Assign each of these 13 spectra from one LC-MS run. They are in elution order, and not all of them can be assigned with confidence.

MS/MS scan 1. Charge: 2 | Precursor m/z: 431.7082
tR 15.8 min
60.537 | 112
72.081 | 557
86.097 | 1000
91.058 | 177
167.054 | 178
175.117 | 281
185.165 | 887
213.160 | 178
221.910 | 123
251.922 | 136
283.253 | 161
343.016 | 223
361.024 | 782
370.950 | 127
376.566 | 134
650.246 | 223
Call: VIDEAC[Carbamidomethyl]R [75%]; or anything else [25%]
Peak assignments: {"imm V": 72.08, "imm L/I": 86.10, "y1": 175.12, "a2": 185.17, "b2": 213.16, "y5": 650.25}

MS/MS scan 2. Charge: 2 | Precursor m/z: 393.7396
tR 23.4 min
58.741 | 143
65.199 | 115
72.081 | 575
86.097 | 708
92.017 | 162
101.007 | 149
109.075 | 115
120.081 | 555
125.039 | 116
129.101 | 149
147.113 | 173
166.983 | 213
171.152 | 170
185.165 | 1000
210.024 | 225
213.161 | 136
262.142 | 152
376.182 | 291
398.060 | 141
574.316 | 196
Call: VIVVNDK [95%]
Mods: none; Error: -0.1 ppm; Share of listed intensity explained: 62%; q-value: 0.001; Source protein: Competence-induced protein Ccs4 (SP_0201, A0A0H2UN61); Residues: 51-57
Peak assignments: {"imm V": 72.08, "imm L/I": 86.10, "y1-H2O": 129.10, "y1": 147.11, "a2": 185.17, "b2": 213.16, "y2": 262.14, "y3": 376.18, "y5": 574.32}

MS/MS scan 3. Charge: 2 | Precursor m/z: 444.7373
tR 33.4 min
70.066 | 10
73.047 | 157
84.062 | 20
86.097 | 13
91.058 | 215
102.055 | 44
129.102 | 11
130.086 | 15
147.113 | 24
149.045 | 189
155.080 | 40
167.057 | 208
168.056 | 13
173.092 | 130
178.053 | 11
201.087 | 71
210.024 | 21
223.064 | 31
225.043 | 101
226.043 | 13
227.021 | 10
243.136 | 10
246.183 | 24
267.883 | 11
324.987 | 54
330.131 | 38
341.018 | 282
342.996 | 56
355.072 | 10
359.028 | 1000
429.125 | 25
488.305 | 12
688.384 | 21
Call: AEAEELVK [90%]
Mods: none; Error: +0.0 ppm; Share of listed intensity explained: 13%; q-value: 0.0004; Source protein: GTP diphosphokinase (relA, A0A0H2UR16); Residues: 565-572
Peak assignments: {"imm L/I": 86.10, "imm E": 102.06, "y1-H2O": 129.10, "y1-NH3": 130.09, "y1": 147.11, "a2": 173.09, "b2": 201.09, "y2": 246.18, "y4": 488.31, "y6": 688.38}

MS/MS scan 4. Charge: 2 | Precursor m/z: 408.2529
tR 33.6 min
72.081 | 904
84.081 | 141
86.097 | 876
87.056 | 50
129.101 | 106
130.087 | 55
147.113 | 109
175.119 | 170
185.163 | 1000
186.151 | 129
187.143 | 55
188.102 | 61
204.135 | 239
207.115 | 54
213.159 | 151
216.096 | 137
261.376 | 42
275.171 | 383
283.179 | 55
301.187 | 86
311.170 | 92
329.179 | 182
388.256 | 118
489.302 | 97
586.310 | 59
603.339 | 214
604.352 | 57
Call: VLNTLAGK [99%]
Mods: none; Error: -0.0 ppm; Share of listed intensity explained: 88%; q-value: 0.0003; Source protein: Choline transporter (proWX, A0A0H2URM9); Residues: 463-470
Peak assignments: {"imm V": 72.08, "imm K-NH3": 84.08, "imm L/I": 86.10, "imm N": 87.06, "y1-H2O": 129.10, "y1-NH3": 130.09, "y1": 147.11, "a2": 185.16, "internal NT-CO": 188.10, "y2": 204.14, "b2": 213.16, "internal NT": 216.10, "y3": 275.17, "internal LNT-H2O": 311.17, "internal LNT": 329.18, "y4": 388.26, "y5": 489.30, "y6-NH3": 586.31, "y6": 603.34}

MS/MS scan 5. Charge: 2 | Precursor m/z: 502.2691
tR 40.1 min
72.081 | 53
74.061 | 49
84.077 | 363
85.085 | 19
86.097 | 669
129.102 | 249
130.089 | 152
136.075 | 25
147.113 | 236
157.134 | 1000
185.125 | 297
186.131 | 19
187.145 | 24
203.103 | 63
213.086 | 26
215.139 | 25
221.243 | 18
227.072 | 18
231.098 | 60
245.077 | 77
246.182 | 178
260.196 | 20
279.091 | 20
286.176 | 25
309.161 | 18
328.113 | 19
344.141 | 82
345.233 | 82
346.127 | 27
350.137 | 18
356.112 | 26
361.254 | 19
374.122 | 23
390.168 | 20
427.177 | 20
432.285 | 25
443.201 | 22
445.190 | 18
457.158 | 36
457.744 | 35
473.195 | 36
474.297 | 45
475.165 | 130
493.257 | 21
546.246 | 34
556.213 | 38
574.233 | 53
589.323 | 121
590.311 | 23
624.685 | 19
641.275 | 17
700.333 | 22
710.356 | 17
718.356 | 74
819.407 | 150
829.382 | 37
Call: ALTEDEVVK [99%]
Mods: none; Error: +0.3 ppm; Share of listed intensity explained: 71%; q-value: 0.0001; Source protein: Glutamine synthetase (glnA, A0A0H2UNQ5); Residues: 402-410
Peak assignments: {"imm V": 72.08, "imm T": 74.06, "imm L/I": 86.10, "y1-H2O": 129.10, "y1-NH3": 130.09, "y1": 147.11, "a2": 157.13, "internal LT-CO": 187.15, "internal TE-CO": 203.10, "internal TE-H2O": 213.09, "internal LT": 215.14, "internal TE": 231.10, "internal ED": 245.08, "y2": 246.18, "b3": 286.18, "internal TED-H2O": 328.11, "internal TED": 346.13, "internal EDE-H2O": 356.11, "internal EDE": 374.12, "y8-H2O 2+": 457.74, "y4": 474.30, "internal TEDE": 475.17, "precursor-H2O 2+": 493.26, "y5": 589.32, "b6-H2O": 641.28, "y6": 718.36, "y7": 819.41}

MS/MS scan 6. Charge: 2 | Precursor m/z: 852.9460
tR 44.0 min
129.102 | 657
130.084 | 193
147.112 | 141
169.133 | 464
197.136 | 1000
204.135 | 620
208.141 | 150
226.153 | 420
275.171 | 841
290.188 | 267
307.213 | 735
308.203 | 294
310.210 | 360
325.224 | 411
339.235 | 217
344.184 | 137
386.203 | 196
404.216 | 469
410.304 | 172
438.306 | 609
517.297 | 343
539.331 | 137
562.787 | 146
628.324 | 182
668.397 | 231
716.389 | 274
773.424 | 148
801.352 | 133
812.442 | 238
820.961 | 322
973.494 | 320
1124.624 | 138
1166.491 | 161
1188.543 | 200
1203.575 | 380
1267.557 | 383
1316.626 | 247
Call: KPVITESSM[Oxidation]AQLEAGK [99%]
Mods: oxidation on M9; Error: +0.6 ppm; Share of listed intensity explained: 61%; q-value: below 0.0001; Source protein: Large ribosomal subunit protein uL23 (rplW, Q97SV3); Residues: 9-24
Peak assignments: {"y1-H2O": 129.10, "y1-NH3": 130.08, "y1": 147.11, "y2": 204.14, "b2-H2O": 208.14, "b2": 226.15, "y3": 275.17, "b3-H2O": 307.21, "b3-NH3": 308.20, "internal PVI": 310.21, "b3": 325.22, "internal ITE": 344.18, "y4-H2O": 386.20, "y4": 404.22, "b4": 438.31, "y5": 517.30, "y6-NH3": 628.32, "b6": 668.40, "y7": 716.39, "y10-CH4SO": 973.49}

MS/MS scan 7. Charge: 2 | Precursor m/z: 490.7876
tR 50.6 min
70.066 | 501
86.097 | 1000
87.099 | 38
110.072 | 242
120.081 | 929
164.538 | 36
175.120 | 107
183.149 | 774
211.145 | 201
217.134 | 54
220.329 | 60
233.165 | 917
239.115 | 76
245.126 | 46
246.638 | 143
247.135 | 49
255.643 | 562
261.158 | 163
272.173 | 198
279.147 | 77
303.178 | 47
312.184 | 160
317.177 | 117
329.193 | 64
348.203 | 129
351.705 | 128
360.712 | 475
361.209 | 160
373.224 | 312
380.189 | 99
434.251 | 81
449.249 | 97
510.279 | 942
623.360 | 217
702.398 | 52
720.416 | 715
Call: IFPIHTPR [99%]
Mods: none; Error: +0.3 ppm; Share of listed intensity explained: 92%; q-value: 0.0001; Source protein: Large ribosomal subunit protein bL19 (rplS, Q97QC6); Residues: 73-80
Peak assignments: {"imm P": 70.07, "imm L/I": 86.10, "imm L/I iso1": 87.10, "imm H": 110.07, "imm F": 120.08, "y1": 175.12, "internal PI-CO": 183.15, "internal PI": 211.15, "a2": 233.17, "internal HT": 239.12, "y4-H2O 2+": 246.64, "y4 2+": 255.64, "b2": 261.16, "y2": 272.17, "y5-H2O 2+": 303.18, "y5 2+": 312.18, "internal PIH": 348.20, "y6-H2O 2+": 351.71, "y6 2+": 360.71, "y3": 373.22, "y7 2+": 434.25, "internal PIHT": 449.25, "y4": 510.28, "y5": 623.36, "y6-H2O": 702.40, "y6": 720.42}

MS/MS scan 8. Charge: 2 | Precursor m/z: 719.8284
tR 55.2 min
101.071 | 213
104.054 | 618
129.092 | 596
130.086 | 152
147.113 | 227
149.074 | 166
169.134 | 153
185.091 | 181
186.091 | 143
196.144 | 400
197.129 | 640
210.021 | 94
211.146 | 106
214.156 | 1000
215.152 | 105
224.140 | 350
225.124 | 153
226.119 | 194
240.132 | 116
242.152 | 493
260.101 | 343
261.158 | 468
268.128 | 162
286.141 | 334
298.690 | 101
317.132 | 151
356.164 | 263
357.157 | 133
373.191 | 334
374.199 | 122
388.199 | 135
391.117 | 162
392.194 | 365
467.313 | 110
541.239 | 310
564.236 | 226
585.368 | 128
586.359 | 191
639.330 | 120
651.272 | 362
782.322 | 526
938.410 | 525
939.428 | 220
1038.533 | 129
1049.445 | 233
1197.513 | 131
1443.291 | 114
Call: QLMQGVMSGDMNK [99%]
Mods: none; Error: +0.6 ppm; Share of listed intensity explained: 58%; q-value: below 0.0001; Source protein: Signal recognition particle protein (ffh, A0A0H2UQC2); Residues: 425-437
Peak assignments: {"a1": 101.07, "imm M": 104.05, "y1-NH3": 130.09, "y1": 147.11, "a2": 214.16, "b2-H2O": 224.14, "b2-NH3": 225.12, "b2": 242.15, "y2": 261.16, "y6-H2O 2+": 317.13, "b3-NH3": 356.16, "b3": 373.19, "y3": 392.19, "b5-NH3": 541.24, "y5": 564.24, "b6-H2O": 639.33, "y6": 651.27, "y7": 782.32, "y9": 938.41, "y10-NH3": 1049.45, "y11": 1197.51}

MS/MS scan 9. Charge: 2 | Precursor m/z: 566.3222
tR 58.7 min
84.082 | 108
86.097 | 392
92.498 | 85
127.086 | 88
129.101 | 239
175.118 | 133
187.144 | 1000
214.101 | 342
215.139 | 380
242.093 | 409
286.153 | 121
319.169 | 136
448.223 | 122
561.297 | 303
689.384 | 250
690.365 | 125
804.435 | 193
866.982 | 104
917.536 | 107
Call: TLLDKLEGSR [99%]
Mods: none; Error: +0.3 ppm; Share of listed intensity explained: 65%; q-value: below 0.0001; Source protein: Mid-cell-anchored protein Z (mapZ, Q8DR55); Residues: 235-244
Peak assignments: {"imm K-NH3": 84.08, "imm L/I": 86.10, "y1": 175.12, "a2": 187.14, "b2": 215.14, "y3": 319.17, "y4": 448.22, "y5": 561.30, "y6": 689.38, "y7": 804.44}

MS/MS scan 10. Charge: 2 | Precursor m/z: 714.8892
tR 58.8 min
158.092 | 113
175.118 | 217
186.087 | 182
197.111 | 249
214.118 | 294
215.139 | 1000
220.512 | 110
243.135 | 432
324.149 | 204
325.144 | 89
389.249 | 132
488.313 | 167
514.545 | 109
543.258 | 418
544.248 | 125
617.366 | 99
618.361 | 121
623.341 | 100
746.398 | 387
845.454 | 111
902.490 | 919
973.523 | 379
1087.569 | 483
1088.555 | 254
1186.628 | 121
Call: EIVNAGVEEVTIR [99%]
Mods: none; Error: +1.3 ppm; Share of listed intensity explained: 74%; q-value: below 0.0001; Source protein: DNA-directed RNA polymerase subunit beta' (rpoC, Q97NQ8); Residues: 875-887
Peak assignments: {"y1-NH3": 158.09, "y1": 175.12, "internal NA": 186.09, "internal VN": 214.12, "a2": 215.14, "b2": 243.14, "y3": 389.25, "y4": 488.31, "y5": 617.37, "y6": 746.40, "y7": 845.45, "y8": 902.49, "y9": 973.52, "y10": 1087.57, "y11": 1186.63}

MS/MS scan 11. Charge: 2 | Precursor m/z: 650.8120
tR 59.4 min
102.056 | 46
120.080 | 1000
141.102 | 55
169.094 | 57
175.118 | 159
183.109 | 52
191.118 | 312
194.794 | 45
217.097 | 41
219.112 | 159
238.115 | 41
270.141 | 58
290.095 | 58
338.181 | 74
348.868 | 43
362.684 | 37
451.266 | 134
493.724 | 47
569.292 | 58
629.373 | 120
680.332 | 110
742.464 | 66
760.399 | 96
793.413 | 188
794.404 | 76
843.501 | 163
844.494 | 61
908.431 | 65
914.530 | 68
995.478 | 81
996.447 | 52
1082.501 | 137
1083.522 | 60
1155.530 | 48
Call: FASSDLNDLYR [99%]
Mods: none; Error: -0.1 ppm; Share of listed intensity explained: 64%; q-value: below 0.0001; Source protein: DNA-directed RNA polymerase subunit beta' (rpoC, Q97NQ8); Residues: 250-260
Peak assignments: {"imm F": 120.08, "y1": 175.12, "a2": 191.12, "b2": 219.11, "internal SSD": 290.10, "y2": 338.18, "y3": 451.27, "y5": 680.33, "y6": 793.41, "y7": 908.43, "y8": 995.48, "y9": 1082.50}

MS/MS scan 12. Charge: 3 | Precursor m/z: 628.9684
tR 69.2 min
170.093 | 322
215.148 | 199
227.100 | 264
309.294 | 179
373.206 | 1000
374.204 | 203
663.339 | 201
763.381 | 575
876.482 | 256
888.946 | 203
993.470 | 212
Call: NMTSLDFAEITTSTPEK [60%]; or anything else [40%]
Peak assignments: {"y3": 373.21, "y7": 763.38, "y8": 876.48}

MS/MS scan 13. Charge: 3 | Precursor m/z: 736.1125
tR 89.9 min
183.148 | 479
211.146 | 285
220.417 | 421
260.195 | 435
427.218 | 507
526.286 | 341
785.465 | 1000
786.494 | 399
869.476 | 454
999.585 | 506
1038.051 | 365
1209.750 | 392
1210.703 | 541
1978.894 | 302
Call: KLETFHLKPITIPSELVLK [60%]; or anything else [40%]
Peak assignments: {"y2": 260.20, "internal IPSE": 427.22, "internal PSELV": 526.29, "y7": 785.47, "b7": 869.48, "y11": 1209.75}

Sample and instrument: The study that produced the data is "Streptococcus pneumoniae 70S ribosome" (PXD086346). This sample is of Streptococcus pneumoniae TIGR4 origin. Sample conditions: strain: TIGR4; material: purified 70S ribosome; extract: in-gel trypsin digest, three gel slices. The sample was digested using trypsin. Measurements were performed with Q Exactive HF as the instrument.